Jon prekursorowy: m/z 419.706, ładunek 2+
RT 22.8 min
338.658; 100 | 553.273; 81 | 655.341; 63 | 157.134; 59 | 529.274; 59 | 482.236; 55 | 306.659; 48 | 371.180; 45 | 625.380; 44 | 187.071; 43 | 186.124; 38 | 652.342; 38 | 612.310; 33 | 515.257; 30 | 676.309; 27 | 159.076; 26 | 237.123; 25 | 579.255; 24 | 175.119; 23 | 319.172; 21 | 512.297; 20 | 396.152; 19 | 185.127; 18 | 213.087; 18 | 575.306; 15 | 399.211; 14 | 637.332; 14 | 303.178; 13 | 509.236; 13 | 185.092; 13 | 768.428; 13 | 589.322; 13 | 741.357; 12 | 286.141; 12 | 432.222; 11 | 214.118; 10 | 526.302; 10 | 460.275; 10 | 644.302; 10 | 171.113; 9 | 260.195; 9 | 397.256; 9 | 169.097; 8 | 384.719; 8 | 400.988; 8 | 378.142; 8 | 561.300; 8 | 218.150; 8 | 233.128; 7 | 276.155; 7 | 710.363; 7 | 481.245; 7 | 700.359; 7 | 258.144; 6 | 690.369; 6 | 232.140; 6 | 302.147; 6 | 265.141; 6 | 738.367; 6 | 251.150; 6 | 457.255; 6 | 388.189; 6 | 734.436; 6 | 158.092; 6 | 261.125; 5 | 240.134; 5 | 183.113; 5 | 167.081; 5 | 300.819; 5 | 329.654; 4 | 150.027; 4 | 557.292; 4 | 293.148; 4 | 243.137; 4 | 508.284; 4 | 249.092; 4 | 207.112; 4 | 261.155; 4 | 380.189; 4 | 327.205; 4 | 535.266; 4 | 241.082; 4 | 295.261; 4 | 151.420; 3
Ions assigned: 158.092 = y1-NH3; 159.076 = a2; 175.119 = y1; 187.071 = b2; 232.140 = y2; 258.144 = a3; 286.141 = b3; 302.147 = y3-NH3; 319.172 = y3; 482.236 = y4; 535.266 = y5-H2O; 553.273 = y5; 652.342 = y6
Hits:
- GEVAYSGR (confidence 99%)
Molecular formula: C35H55N11O13
Share of listed intensity explained: 23%
Backbone bonds with an ion: 6 of 7
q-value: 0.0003

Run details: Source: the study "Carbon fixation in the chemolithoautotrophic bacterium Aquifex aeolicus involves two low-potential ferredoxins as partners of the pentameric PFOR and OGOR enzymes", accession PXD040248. Sampled organism(s): Aquifex aeolicus. Experimental condition: strain: VF5; material: cells; medium: SME mineral medium with thiosulfate under H2/CO2; time: late exponential phase; extract: total protein extract (5% SDS), S-Trap digestion. Digestion was done with trypsin. Tandem mass spectra were obtained on Q Exactive by means of HCD fragmentation.